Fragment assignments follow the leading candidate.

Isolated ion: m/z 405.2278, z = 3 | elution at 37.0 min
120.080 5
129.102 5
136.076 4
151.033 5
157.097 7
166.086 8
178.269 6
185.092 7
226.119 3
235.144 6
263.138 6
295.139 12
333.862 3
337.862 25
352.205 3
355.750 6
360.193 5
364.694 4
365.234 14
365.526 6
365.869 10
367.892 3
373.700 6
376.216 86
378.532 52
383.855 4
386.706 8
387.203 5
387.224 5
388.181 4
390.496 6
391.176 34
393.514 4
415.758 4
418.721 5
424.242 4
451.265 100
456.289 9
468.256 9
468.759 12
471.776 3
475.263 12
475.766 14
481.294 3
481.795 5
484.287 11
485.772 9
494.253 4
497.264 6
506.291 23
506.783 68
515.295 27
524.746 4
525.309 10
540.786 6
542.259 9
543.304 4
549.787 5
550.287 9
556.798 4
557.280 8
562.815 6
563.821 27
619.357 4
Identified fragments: y8^2 (451.265); y10^3 (376.216); y9-17^2 (506.783); y10^2 (563.821); y9^2 (515.295); y9-18^2 (506.291); b3-18 (295.139); y1 (166.086); a2 (157.097); b2 (185.092); y2 (263.138); imm F (120.080); b8-17^2 (424.242); y5 (619.357)
ID: SPQPGKLRSPF - almost certain
Molecular formula: C55H88N16O15; Calculated mass: 1212.6615 Da; Mass error: +0.1 ppm; Source protein: Drebrin-like protein (DBNL, Q9UJU6); Observed mass: 1212.662 Da

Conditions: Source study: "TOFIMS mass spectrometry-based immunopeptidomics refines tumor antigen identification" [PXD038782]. Taxonomy: Homo sapiens. The sample: extract: HLA ligand immunoaffinity purification; method: Orbitrap Fusion Lumos DDA. Enzyme: none (no digestion step). How were the ions fragmented? By CID.